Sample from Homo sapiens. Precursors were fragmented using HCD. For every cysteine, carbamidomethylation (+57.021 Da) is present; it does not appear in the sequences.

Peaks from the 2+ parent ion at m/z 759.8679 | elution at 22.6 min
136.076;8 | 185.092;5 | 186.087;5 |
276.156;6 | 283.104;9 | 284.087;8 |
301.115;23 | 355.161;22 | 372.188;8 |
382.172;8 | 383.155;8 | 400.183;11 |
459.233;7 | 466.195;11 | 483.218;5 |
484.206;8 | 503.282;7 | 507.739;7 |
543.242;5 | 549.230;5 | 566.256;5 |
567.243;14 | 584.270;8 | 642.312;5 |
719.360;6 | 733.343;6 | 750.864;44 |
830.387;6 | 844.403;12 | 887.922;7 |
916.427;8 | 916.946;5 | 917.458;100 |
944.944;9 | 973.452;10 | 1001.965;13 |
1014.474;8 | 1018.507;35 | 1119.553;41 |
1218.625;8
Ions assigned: {"y2 +EK": 276.156, "y4 +QV": 503.282, "y6 +SE": 719.360, "y8 +PT": 917.458, "y8^2+": 459.233, "y9 +T": 1018.507, "y10 +T": 1119.553, "y11 +V": 1218.625, "b2 +QG": 186.087, "b3 +D": 301.115, "b4 +V": 400.183, "b3-H2O": 283.104, "b3-NH3": 284.087, "b4-H2O": 382.172, "b4-NH3": 383.155, "b5-H2O": 483.218, "b5-NH3": 484.206, "b6-H2O": 584.270, "a4": 372.188, "precursor-H2O^2+": 750.864, "internal PTSEQ": 543.242, "internal PTSEQV": 642.312}
Sequence: QGDVTTPTSEQVEK
Confidence: confident, 99%
Next best: none
Modified residues: none
Elemental formula: C62H103N17O27
Theoretical neutral mass: 1517.7209 Da
Error: +0.2 ppm
Explained intensity: 69%
Source protein: Mevalonate kinase (MVK, Q03426)
Location: 77-90